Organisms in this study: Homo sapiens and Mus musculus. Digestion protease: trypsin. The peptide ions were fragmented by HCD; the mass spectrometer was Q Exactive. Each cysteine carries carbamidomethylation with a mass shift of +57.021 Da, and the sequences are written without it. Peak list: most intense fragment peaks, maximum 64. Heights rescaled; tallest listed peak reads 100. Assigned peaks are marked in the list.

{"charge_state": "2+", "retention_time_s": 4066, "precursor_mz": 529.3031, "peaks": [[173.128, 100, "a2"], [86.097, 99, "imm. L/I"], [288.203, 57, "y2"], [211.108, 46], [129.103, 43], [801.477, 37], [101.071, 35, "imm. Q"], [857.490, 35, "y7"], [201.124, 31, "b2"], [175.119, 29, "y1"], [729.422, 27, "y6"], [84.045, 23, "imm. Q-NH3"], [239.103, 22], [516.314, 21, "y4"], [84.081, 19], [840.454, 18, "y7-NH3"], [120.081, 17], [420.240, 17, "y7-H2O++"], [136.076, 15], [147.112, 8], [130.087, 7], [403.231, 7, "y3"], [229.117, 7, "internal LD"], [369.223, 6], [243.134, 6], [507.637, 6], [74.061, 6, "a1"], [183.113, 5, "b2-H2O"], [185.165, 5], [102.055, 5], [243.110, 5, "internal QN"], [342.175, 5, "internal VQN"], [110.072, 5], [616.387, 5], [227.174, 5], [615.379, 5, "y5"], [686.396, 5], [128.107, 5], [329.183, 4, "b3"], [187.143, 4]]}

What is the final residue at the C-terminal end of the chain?
The residue is arginine (R).

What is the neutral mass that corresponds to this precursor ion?
The value is 1056.592 Da, the product of (m/z − 1.00728) and 2.

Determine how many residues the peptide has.
Residue count: 9.

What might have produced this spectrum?
TVQNVLDLR
How sure: 99%

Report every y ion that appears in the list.
y1, y2, y3, y4, y5, y6 and y7.

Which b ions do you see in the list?
b2 and b3.